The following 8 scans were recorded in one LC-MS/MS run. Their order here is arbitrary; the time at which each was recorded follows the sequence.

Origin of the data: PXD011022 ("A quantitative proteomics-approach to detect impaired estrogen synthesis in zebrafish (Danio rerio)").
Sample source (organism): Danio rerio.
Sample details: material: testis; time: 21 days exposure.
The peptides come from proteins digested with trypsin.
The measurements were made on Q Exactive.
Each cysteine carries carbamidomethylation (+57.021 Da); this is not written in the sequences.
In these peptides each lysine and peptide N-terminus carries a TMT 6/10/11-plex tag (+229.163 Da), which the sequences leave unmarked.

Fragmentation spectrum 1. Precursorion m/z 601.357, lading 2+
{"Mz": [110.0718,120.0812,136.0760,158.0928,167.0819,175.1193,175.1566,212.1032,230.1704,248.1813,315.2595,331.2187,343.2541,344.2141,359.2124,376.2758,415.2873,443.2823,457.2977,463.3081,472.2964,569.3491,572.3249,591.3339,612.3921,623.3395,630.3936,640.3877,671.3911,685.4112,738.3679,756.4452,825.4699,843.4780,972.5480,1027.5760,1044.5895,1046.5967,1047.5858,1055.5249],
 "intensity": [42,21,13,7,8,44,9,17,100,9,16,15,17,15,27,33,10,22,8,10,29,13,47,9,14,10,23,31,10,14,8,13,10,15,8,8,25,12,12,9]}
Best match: LNDLASAIR (confidence 99%)
Peaks accounted for: 158.0928 (y1-NH3); 175.1193 (y1); 230.1704 (intact tag); 315.2595 (a1); 343.2541 (b1); 457.2977 (b2); 572.3249 (b3); 630.3936 (y6); 685.4112 (b4); 756.4452 (b5); 825.4699 (b6-H2O); 843.4780 (b6)
Probable second peptide in the scan: ELPAVPNLDCSK/3 at m/z 601.00, with 376.2758 (y1); 463.3081 (y2); 472.2964 (b2); 569.3491 (b3); 623.3395 (y3); 640.3877 (b4); 738.3679 (y4)
RT (min): 43.0

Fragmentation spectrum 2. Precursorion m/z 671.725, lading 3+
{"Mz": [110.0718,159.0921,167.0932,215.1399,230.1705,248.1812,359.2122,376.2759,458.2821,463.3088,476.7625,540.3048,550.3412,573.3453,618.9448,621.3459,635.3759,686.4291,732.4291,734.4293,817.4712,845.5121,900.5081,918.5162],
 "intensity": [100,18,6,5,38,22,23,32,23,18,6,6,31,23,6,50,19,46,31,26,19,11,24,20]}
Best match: ETIIMTHILPCVK (confidence 99%)
Peaks accounted for: 110.0718 (imm H); 215.1399 (int. TI); 230.1705 (intact tag); 359.2122 (b1); 376.2759 (y1); 573.3453 (b3); 635.3759 (y3); 686.4291 (b4); 732.4291 (y4); 817.4712 (b5); 845.5121 (y5); 900.5081 (b6-H2O); 918.5162 (b6)
RT (min): 72.0

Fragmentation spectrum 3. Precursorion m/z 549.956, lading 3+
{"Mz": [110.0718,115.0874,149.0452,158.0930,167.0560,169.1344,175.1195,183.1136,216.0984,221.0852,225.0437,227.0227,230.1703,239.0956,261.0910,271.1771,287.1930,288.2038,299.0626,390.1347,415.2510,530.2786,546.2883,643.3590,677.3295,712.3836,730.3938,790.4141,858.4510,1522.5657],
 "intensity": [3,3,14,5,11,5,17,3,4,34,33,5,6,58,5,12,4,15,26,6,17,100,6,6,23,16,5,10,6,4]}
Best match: GQDLSQIMEEIR (confidence 99%)
Peaks accounted for: 158.0930 (y1-NH3); 175.1195 (y1); 216.0984 (int. SQ); 230.1703 (intact tag); 261.0910 (int. ME); 271.1771 (y2-NH3); 287.1930 (b1); 288.2038 (y2); 390.1347 (int. MEE); 415.2510 (b2); 530.2786 (b3); 546.2883 (y4); 643.3590 (b4); 677.3295 (y5); 712.3836 (b5-H2O); 730.3938 (b5); 790.4141 (y6); 858.4510 (b6)
RT (min): 74.1

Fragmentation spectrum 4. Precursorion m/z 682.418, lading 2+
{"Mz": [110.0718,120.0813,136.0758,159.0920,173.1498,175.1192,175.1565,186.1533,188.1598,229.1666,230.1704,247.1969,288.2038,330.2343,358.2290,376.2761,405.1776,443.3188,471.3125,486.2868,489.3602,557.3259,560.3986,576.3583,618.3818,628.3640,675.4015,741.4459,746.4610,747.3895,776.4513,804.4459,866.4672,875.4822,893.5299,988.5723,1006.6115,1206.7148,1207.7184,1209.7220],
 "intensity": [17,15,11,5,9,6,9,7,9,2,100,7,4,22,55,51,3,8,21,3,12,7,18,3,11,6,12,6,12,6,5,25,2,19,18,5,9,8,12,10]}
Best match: QIFGEAIK (confidence 99%)
Peaks accounted for: 120.0813 (imm F); 230.1704 (intact tag); 330.2343 (a1); 358.2290 (b1); 376.2761 (y1); 405.1776 (int. FGEA); 443.3188 (a2); 471.3125 (b2); 489.3602 (y2); 560.3986 (y3); 618.3818 (b3); 675.4015 (b4); 746.4610 (y5); 776.4513 (a5); 804.4459 (b5); 875.4822 (b6); 893.5299 (y6); 988.5723 (b7); 1006.6115 (y7)
RT (min): 43.5

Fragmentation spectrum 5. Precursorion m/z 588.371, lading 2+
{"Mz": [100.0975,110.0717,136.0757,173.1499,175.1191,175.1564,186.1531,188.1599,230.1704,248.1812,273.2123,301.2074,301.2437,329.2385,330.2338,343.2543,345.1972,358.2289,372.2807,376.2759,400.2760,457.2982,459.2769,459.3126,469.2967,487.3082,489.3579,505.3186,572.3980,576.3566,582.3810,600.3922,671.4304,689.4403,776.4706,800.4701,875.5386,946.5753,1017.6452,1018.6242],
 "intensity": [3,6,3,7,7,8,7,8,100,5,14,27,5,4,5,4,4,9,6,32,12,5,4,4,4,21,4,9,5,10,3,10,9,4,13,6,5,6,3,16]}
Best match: AVSLAEK (confidence 90%); alternatively AVSIAEK (confidence 10%)
Leucine and isoleucine cannot be told apart here.
Peaks accounted for under the best match: 230.1704 (intact tag); 273.2123 (a1); 301.2074 (b1); 372.2807 (a2); 376.2759 (y1); 400.2760 (b2); 459.3126 (a3); 469.2967 (b3-H2O); 487.3082 (b3); 505.3186 (y2); 572.3980 (a4); 576.3566 (y3); 582.3810 (b4-H2O); 600.3922 (b4); 671.4304 (b5); 689.4403 (y4); 776.4706 (y5); 800.4701 (b6); 875.5386 (y6)
RT (min): 21.7

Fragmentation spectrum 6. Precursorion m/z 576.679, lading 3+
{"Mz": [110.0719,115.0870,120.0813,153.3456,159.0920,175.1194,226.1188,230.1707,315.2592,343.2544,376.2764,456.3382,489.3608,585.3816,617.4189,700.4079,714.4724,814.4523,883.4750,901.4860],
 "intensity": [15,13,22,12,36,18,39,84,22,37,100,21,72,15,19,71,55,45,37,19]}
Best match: ILEDNSIPQIK (confidence 99%)
Peaks accounted for: 226.1188 (int. PQ); 230.1707 (intact tag); 315.2592 (a1); 343.2544 (b1); 376.2764 (y1); 456.3382 (b2); 489.3608 (y2); 585.3816 (b3); 617.4189 (y3); 700.4079 (b4); 714.4724 (y4); 814.4523 (b5); 883.4750 (b6-H2O); 901.4860 (b6)
RT (min): 54.6

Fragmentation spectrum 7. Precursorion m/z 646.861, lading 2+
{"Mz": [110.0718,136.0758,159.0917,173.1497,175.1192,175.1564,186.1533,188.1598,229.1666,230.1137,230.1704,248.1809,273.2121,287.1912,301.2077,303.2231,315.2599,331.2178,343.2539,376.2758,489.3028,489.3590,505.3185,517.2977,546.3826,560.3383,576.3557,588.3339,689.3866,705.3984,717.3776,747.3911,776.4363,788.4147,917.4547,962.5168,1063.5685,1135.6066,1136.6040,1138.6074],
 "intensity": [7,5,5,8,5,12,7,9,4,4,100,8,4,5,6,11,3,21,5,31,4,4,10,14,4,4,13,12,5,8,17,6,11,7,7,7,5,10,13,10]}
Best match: TWAEAEK (confidence 99%)
Peaks accounted for: 159.0917 (imm W); 230.1704 (intact tag); 303.2231 (a1); 331.2178 (b1); 376.2758 (y1); 489.3028 (a2); 505.3185 (y2); 517.2977 (b2); 560.3383 (a3); 576.3557 (y3); 588.3339 (b3); 689.3866 (a4); 705.3984 (y4); 717.3776 (b4); 776.4363 (y5); 788.4147 (b5); 917.4547 (b6); 962.5168 (y6)
RT (min): 22.6

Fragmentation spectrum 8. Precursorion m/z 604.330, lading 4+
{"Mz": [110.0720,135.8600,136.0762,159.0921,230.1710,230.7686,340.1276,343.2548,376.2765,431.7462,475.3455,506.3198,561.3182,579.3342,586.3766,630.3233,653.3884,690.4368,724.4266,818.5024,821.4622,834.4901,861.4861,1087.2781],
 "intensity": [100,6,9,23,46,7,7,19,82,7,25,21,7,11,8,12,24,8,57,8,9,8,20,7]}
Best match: IYFAHWPDHSLGSAQVK (confidence 99%)
Peaks accounted for: 110.0720 (imm H); 136.0762 (imm Y); 159.0921 (imm W); 230.1710 (intact tag); 340.1276 (int. DHS); 343.2548 (b1); 376.2765 (y1); 475.3455 (y2); 506.3198 (b2); 586.3766 (y3-NH3); 630.3233 (b8 2+); 653.3884 (b3); 724.4266 (b4); 818.5024 (y6); 861.4861 (b5)
RT (min): 55.0